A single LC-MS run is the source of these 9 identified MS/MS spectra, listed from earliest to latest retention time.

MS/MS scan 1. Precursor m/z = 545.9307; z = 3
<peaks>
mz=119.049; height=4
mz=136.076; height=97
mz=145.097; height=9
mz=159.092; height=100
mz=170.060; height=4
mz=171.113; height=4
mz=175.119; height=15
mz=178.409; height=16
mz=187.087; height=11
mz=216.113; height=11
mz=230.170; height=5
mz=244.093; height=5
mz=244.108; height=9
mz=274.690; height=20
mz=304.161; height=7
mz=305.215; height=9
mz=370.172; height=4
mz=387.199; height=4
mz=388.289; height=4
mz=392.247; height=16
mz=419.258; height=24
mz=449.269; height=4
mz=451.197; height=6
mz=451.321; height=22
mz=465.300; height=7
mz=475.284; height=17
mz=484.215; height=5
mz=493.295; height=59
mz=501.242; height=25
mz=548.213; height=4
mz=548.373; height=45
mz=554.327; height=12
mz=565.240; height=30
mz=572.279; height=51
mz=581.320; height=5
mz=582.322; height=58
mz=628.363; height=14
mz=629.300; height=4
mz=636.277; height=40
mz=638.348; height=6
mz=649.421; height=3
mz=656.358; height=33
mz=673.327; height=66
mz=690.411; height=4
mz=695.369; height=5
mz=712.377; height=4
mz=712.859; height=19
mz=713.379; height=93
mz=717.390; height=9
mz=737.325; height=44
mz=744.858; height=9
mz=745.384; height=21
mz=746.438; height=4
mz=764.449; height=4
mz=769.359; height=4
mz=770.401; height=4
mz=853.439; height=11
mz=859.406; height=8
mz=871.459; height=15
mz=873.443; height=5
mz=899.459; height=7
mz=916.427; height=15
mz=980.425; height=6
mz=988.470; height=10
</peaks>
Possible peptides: {"(+304.21)-STYGWTANM(+15.99)ER": "99%"}
Peak assignments: 136.076 imm(Y) | 159.092 imm(W) | 175.119 y1 | 216.113 int. GW-CO | 244.108 int. GW | 304.161 y2 | 305.215 tag ion | 387.199 y3-CH4SO | 392.247 b1 | 451.197 y3 | 465.300 a2 | 475.284 b2-H2O | 493.295 b2 | 501.242 y4-CH4SO | 548.213 y4-NH3 | 565.240 y4 | 572.279 y5-CH4SO | 628.363 a3 | 636.277 y5 | 638.348 b3-H2O | 656.358 b3 | 673.327 y6-CH4SO | 695.369 b4-H2O | 713.379 b4 | 737.325 y6 | 859.406 y7-CH4SO | 871.459 a5 | 899.459 b5 | 916.427 y8-CH4SO | 980.425 y8

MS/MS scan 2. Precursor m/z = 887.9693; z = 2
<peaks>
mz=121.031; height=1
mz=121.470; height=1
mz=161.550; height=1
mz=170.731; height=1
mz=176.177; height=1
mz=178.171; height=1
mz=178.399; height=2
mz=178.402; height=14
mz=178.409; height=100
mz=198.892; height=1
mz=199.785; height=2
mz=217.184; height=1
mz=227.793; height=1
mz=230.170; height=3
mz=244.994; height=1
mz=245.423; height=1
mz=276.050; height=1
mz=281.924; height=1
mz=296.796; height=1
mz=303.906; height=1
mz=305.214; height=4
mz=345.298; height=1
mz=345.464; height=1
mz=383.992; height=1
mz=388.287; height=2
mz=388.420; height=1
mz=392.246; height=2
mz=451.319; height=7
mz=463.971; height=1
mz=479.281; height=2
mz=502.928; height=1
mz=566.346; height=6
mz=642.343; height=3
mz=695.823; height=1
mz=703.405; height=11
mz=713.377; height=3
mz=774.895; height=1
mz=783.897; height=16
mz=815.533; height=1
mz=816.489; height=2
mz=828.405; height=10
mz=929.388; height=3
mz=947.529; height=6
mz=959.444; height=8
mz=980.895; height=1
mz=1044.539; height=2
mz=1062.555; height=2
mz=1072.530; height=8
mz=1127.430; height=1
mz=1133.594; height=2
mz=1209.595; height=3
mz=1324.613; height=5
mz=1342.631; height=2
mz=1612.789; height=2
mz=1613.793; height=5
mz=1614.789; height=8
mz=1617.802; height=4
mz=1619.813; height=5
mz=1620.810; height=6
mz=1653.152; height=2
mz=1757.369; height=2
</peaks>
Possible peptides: {"(+304.21)-SSYADMLHDK(+304.21)": "99%"}
Peak assignments: 305.214 tag ion | 392.246 b1 | 451.319 y1 | 479.281 b2 | 566.346 y2 | 642.343 b3 | 703.405 y3 | 713.377 b4 | 816.489 y4 | 828.405 b5 | 947.529 y5 | 959.444 b6 | 1044.539 y6-H2O | 1062.555 y6 | 1072.530 b7 | 1133.594 y7 | 1209.595 b8 | 1324.613 b9

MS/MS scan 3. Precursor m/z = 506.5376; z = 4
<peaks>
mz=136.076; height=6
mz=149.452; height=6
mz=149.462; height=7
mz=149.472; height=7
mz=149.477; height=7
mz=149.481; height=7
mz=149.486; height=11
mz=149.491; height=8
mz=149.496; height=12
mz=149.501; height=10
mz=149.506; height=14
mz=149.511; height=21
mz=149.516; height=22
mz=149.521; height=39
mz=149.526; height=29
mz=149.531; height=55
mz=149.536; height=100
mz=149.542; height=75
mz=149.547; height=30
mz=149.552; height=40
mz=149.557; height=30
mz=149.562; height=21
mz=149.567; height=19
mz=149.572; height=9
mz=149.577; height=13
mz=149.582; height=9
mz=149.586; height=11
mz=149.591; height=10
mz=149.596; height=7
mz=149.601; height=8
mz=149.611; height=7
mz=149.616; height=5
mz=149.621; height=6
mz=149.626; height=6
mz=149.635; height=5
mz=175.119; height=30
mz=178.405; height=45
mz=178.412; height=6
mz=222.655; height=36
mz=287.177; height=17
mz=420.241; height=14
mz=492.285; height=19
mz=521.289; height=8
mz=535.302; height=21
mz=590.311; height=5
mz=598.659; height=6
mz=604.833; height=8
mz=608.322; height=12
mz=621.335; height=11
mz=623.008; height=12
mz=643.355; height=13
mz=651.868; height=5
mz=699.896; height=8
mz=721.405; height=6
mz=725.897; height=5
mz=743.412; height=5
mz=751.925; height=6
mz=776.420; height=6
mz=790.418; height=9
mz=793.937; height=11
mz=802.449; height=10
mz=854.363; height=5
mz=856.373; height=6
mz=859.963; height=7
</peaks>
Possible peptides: {"(+304.21)-DTSLYRPALEELRR": "99%"}
Peak assignments: 136.076 imm(Y) | 175.119 y1 | 222.655 y3++ | 287.177 y4++ | 420.241 b1 | 492.285 y8++ | 521.289 b2 | 535.302 y13+++ | 590.311 b3-H2O | 604.833 b8++ | 608.322 b3 | 643.355 y10-NH3++ | 651.868 y10++ | 699.896 y11-NH3++ | 721.405 b4 | 725.897 b10++ | 743.412 y12-NH3++ | 751.925 y12++ | 790.418 b11++ | 793.937 y13-NH3++ | 802.449 y13++

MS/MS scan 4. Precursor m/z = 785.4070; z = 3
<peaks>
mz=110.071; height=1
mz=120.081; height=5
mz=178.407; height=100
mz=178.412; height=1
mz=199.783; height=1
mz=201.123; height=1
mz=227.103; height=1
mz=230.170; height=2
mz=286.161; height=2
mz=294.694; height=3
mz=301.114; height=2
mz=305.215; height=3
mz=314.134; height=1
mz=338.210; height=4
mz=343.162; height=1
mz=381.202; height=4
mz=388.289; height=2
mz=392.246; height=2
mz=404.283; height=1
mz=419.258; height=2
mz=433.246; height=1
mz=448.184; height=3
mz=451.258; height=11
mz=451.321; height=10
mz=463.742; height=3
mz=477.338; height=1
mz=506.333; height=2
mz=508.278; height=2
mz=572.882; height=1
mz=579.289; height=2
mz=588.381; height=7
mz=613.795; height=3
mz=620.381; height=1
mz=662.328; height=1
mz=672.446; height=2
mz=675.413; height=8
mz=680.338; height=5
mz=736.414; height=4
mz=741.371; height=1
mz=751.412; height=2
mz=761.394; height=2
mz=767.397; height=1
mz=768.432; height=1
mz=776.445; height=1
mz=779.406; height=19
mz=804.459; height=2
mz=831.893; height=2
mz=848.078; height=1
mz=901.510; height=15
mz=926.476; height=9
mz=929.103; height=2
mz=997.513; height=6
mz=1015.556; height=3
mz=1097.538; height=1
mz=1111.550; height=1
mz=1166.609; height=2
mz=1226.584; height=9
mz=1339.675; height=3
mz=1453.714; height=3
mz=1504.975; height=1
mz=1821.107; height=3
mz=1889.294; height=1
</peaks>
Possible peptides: {"(+304.21)-NC(+57.02)TVFANDLNPESHK(+304.21)": "99%"}
Peak assignments: 110.071 imm(H) | 120.081 imm(F) | 201.123 int. TV | 227.103 int. PE | 294.694 y2++ | 301.114 int. AND | 305.215 tag ion | 314.134 int. PES | 338.210 y3++ | 343.162 int. NDL | 419.258 b1 | 448.184 int. FAND | 451.258 y5++ | 451.321 y1 | 508.278 y6++ | 579.289 b2 | 588.381 y2 | 662.328 b3-H2O | 675.413 y3 | 680.338 b3 | 751.412 a4 | 761.394 b4-H2O | 779.406 b4 | 804.459 y4 | 901.510 y5 | 926.476 b5 | 997.513 b6 | 1015.556 y6 | 1111.550 b7 | 1226.584 b8 | 1339.675 b9 | 1453.714 b10

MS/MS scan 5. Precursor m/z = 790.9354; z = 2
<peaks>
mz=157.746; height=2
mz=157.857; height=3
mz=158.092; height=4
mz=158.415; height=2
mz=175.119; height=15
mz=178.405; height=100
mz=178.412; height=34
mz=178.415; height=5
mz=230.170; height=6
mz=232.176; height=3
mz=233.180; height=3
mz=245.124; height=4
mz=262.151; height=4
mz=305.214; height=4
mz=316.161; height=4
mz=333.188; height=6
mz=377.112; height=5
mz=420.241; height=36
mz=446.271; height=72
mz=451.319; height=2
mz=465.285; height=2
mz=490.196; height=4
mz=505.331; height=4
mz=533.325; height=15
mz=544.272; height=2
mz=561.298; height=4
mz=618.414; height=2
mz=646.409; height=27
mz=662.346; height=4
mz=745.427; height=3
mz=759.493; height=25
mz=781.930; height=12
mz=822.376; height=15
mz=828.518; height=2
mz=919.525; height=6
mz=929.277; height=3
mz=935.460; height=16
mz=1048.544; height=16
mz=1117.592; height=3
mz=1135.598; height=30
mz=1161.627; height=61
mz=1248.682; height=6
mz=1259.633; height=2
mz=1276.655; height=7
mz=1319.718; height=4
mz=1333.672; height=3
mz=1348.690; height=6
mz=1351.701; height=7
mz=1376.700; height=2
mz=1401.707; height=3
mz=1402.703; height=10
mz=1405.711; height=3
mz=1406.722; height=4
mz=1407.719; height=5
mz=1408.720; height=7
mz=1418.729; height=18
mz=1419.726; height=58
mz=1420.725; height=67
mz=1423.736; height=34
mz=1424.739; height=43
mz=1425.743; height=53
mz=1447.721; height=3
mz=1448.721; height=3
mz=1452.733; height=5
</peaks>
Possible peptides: {"(+304.21)-DILLC(+57.02)TDIASR": "99%"}
Peak assignments: 158.092 y1-NH3 | 175.119 y1 | 245.124 y2-NH3 | 262.151 y2 | 305.214 tag ion | 316.161 y3-NH3 | 333.188 y3 | 377.112 int. C(+57.02)TD | 420.241 b1 | 446.271 y4 | 490.196 int. LC(+57.02)TD | 505.331 a2 | 533.325 b2 | 544.272 y5-NH3 | 561.298 y5 | 618.414 a3 | 646.409 b3 | 662.346 y6 | 759.493 b4 | 781.930 p-H2O++ | 822.376 y7 | 919.525 b5 | 935.460 y8 | 1048.544 y9 | 1117.592 b7-H2O | 1135.598 b7 | 1161.627 y10 | 1248.682 b8 | 1319.718 b9

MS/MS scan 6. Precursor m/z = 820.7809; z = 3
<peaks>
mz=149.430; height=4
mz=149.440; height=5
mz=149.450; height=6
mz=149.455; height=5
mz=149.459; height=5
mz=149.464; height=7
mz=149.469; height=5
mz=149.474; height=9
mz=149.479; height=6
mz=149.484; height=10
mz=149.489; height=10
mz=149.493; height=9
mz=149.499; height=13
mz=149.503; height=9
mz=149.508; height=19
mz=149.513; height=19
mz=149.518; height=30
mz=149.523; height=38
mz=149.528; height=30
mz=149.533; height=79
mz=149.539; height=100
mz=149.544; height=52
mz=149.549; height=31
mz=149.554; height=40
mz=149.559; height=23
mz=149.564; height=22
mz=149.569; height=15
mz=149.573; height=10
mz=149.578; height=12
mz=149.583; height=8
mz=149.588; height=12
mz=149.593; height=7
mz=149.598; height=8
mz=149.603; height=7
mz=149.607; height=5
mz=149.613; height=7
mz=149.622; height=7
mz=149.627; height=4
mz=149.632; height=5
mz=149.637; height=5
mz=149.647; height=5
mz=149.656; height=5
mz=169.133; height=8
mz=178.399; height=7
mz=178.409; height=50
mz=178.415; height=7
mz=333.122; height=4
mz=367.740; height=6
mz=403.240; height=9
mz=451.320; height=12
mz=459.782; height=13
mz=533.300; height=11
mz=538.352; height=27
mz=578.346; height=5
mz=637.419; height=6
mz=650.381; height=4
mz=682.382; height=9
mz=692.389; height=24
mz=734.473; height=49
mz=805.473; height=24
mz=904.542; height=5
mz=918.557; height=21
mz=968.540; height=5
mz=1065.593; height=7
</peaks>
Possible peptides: {"(+304.21)-SSVNLLM(+15.99)ANLESM(+15.99)PVSK(+304.21)": "99%"}
Peak assignments: 367.740 y4++ | 451.320 y1 | 538.352 y2 | 578.346 b3 | 637.419 y3 | 692.389 b4 | 734.473 y4 | 805.473 b5 | 904.542 y6-CH4SO | 918.557 b6 | 968.540 y6 | 1065.593 b7

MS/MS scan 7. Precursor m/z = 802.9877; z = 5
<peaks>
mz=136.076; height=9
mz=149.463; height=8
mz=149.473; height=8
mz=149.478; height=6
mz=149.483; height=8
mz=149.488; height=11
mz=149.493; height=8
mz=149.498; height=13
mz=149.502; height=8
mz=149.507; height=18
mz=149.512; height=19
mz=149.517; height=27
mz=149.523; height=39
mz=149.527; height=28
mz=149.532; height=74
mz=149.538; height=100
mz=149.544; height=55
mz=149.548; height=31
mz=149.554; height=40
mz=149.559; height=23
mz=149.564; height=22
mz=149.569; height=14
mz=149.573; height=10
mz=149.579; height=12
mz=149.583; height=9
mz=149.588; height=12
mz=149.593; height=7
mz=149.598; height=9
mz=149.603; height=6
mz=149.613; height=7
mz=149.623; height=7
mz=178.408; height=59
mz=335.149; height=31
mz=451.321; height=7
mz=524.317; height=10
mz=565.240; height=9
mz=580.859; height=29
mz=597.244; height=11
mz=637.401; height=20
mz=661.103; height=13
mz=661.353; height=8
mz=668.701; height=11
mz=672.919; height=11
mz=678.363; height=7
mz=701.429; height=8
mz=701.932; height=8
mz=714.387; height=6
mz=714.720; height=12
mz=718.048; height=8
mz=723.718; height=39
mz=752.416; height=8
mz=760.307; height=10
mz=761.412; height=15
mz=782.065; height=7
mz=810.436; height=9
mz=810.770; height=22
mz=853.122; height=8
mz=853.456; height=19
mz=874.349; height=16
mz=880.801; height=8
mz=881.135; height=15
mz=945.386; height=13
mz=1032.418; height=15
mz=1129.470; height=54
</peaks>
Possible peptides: {"(+304.21)-RPYGVGLLIAGYDDM(+15.99)GPHIFQTC(+57.02)PSANYFDC(+57.02)R": "90%"}
Peak assignments: 136.076 imm(Y) | 335.149 y2 | 524.317 b7++ | 565.240 y9++ | 580.859 b8++ | 597.244 y4 | 637.401 b9++ | 672.919 b10++ | 701.429 b11++ | 701.932 b11++ iso1 | 760.307 y5 | 874.349 y6 | 945.386 y7 | 1032.418 y8 | 1129.470 y9

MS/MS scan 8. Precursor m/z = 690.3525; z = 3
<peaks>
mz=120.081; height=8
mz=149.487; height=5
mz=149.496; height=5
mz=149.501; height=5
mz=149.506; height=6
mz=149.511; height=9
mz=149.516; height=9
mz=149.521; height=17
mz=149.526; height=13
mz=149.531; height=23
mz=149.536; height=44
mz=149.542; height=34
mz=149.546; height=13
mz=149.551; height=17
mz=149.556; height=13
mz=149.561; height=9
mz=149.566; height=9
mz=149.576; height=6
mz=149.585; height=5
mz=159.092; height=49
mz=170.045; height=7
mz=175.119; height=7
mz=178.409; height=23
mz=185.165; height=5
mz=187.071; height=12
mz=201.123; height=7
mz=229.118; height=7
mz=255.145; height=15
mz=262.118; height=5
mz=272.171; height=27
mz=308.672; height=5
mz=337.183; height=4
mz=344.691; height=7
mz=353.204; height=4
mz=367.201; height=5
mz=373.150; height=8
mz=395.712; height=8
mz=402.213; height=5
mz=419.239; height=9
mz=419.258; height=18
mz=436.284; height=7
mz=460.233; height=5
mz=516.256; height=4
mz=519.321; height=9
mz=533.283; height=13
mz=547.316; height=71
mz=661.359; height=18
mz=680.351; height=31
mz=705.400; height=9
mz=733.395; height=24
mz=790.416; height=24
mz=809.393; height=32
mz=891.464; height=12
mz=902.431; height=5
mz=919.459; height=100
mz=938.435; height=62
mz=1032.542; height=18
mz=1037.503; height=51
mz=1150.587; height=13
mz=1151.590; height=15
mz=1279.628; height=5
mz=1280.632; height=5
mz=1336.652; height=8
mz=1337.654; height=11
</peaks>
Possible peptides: {"(+304.21)-NQWGEIVEEFNFPR": "99%"}
Peak assignments: 120.081 imm(F) | 159.092 imm(W) | 175.119 y1 | 187.071 int. GE | 201.123 int. VE-CO | 229.118 int. VE | 255.145 y2-NH3 | 262.118 int. FN | 272.171 y2 | 373.150 int. WGE | 402.213 y3-NH3 | 419.239 y3 | 419.258 b1 | 516.256 y4-NH3 | 519.321 a2 | 533.283 y4 | 547.316 b2 | 680.351 y5 | 705.400 a3 | 733.395 b3 | 790.416 b4 | 809.393 y6 | 891.464 a5 | 902.431 b5-NH3 | 919.459 b5 | 938.435 y7 | 1032.542 b6 | 1037.503 y8 | 1150.587 y9 | 1151.590 y9 iso1 | 1279.628 y10 | 1280.632 y10 iso1 | 1336.652 y11 | 1337.654 y11 iso1

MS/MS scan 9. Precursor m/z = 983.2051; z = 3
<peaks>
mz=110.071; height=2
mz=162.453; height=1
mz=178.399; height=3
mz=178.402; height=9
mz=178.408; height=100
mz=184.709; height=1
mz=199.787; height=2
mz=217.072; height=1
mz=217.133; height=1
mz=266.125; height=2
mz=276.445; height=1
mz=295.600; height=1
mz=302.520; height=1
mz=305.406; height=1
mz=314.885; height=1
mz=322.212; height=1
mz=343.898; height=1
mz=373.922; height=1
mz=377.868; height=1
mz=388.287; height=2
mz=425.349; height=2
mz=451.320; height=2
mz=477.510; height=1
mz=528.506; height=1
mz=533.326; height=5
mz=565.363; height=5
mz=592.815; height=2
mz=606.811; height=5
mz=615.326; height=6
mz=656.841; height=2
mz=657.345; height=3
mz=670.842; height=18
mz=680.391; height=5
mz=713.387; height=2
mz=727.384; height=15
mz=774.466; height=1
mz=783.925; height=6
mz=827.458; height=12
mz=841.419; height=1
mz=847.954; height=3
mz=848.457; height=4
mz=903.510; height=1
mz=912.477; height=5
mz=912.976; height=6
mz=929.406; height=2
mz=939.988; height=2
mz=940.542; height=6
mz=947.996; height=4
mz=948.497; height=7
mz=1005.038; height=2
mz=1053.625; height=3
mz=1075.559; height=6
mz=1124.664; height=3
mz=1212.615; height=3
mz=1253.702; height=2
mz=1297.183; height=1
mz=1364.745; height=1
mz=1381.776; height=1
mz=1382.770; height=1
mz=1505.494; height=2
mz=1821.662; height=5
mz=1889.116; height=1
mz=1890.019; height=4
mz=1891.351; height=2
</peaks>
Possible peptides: {"(+304.21)-IDQLEGDHQLIQEALIFDNK(+304.21)": "99%"}
Peak assignments: 110.071 imm(H) | 451.320 y1 | 533.326 b2 | 565.363 y2 | 606.811 b8++ | 670.842 b9++ | 680.391 y3 | 727.384 b10++ | 774.466 b4 | 783.925 b11++ | 827.458 y4 | 847.954 b12++ | 848.457 b12++ iso1 | 903.510 b5 | 912.477 b13++ | 912.976 b13++ iso1 | 940.542 y5 | 947.996 b14++ | 948.497 b14++ iso1 | 1053.625 y6 | 1075.559 b7 | 1124.664 y7 | 1212.615 b8 | 1253.702 y8 | 1364.745 y9-NH3 | 1381.776 y9 | 1382.770 y9 iso1

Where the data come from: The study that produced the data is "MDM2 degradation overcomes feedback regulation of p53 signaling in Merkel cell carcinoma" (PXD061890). The material is from Homo sapiens. Proteins were cut into peptides with trypsin. Measured on Orbitrap Fusion Lumos (HCD).